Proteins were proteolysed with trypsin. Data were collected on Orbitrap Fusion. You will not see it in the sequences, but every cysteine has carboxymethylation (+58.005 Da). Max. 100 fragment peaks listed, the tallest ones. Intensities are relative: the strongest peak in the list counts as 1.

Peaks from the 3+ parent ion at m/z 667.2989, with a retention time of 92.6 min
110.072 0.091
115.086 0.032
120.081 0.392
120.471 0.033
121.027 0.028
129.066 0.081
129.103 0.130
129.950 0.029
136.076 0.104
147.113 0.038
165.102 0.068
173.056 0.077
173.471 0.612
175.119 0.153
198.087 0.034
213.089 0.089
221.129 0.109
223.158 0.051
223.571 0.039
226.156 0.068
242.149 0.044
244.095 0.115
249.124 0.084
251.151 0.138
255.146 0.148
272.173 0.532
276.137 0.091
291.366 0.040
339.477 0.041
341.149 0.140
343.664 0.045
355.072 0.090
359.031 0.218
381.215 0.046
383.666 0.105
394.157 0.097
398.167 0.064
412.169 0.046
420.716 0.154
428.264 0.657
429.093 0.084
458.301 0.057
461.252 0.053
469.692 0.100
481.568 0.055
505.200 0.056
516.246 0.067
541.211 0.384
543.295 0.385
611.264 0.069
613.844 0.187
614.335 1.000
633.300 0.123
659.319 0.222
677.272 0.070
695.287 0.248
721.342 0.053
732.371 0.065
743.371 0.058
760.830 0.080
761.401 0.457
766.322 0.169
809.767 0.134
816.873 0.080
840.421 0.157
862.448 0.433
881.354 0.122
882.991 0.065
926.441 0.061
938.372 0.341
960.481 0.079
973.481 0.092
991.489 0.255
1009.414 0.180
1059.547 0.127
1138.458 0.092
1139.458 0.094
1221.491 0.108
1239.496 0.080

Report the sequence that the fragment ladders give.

Precursor m/z 667.2989, charge 3+, neutral mass 1998.875 Da.

y series (read from the C-terminus; start 19.018, water plus a proton):
y1 175.119: +156.101 = R
y2 272.173: +97.054 = P
y ion 428.264: +156.091 = a gap that may be R, or G + V (this step gives no order)
y ion 543.295: +115.031 = D
y ion 614.335: +71.040 = A
y ion 761.401: +147.066 = F
y ion 862.448: +101.047 = T
y ion 991.489: +129.041 = E
Last y ion to whole peptide (MH+): 1008.39 = residues left unassigned

b-ion ladder, read starting at the N-terminus, from a single proton (1.007):
b2 251.151: +250.144 = a gap that may be H + L/I (this step gives no order)
b3 412.169: +161.018 = C(+58.01)
b4 541.211: +129.042 = E
b6 695.287: +154.076 = a gap that may be G + P (this step gives no order)
b7 766.322: +71.035 = A
b8 881.354: +115.032 = D
b9 938.372: +57.018 = G
b10 1009.414: +71.042 = A
b11 1138.458: +129.044 = E
b12 1239.496: +101.038 = T

That gives [250.144]CE[154.076]ADGAETFAD[156.091]PR; these steps do not settle the rest.

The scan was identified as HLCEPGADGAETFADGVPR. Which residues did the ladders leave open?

The gap of 250.144 is HL, calculated 250.143.
The gap of 154.076 is PG, calculated 154.074.
The gap of 156.091 is GV, calculated 156.090.
Calculated mass 1998.874 Da; observed 1998.875 Da.

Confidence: very strong
Fragment annotation:
ion	m/z
y6	614.34
y4	428.26
y2	272.17
y7	761.40
y8	862.45
F immonium	120.08
y5	543.30
b4	541.21
b9	938.37
y9	991.49
b6	695.29
b10	1009.41
b7	766.32
y1	175.12
y2-NH3	255.15
internal PGAD	341.15
b2	251.15
b8	881.35
internal GAD	244.10
internal TF-CO	221.13
b12-H2O	1221.49
b7^2	383.67
b9^2	469.69
b3-H2O	394.16
b11 iso1	1139.46
b11	1138.46
y9-H2O	973.48
H immonium	110.07
internal TF	249.12
internal GA	129.07
b12	1239.50
internal DG	173.06
b6-H2O	677.27
internal PGADG	398.17
y15-H2O^2	721.34
a2	223.16
b3	412.17